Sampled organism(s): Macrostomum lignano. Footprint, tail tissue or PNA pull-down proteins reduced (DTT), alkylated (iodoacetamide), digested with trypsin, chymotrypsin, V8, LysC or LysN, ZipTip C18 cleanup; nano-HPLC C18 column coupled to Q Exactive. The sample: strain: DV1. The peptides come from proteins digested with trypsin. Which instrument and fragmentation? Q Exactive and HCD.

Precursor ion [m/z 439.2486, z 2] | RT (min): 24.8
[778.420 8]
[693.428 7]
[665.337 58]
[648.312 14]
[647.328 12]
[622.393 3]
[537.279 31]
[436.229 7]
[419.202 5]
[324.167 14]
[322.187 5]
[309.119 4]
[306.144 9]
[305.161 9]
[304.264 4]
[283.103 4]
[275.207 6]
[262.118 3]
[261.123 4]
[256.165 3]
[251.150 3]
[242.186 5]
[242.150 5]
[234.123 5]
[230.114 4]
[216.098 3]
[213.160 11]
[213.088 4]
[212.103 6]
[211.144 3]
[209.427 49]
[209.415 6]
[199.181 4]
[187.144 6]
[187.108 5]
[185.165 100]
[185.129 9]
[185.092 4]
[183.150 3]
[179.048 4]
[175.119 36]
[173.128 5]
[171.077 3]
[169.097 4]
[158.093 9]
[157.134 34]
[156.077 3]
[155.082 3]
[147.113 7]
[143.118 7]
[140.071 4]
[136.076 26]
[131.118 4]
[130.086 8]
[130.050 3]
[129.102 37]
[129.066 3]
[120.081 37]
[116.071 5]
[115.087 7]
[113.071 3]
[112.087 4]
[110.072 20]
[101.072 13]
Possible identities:
1. VIQTNFR: firm, 99%
Mods: none; Error: +1.0 ppm; Backbone bonds with an ion: 6 of 6; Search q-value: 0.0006; Observed mass: 876.483 Da; Order taken from the database: none
Ion assignments: a(2) at 185.165, y(5) at 665.337, immonium F at 120.081, y(1) at 175.119, y(4) at 537.279, y(5)-18^2 at 324.167, y(5)-17 at 648.312, immonium Q at 101.072, y(5)-18 at 647.328, b(2) at 213.160, y(2)-17 at 305.161, y(1)-17 at 158.093, y(6) at 778.420, y(3) at 436.229, int QT-18 at 212.103, y(2) at 322.187, int IQ at 242.150, y(3)-17 at 419.202, int NF-28 at 234.123, immonium R-17 at 112.087, int QT at 230.114, int NF at 262.118, int TN at 216.098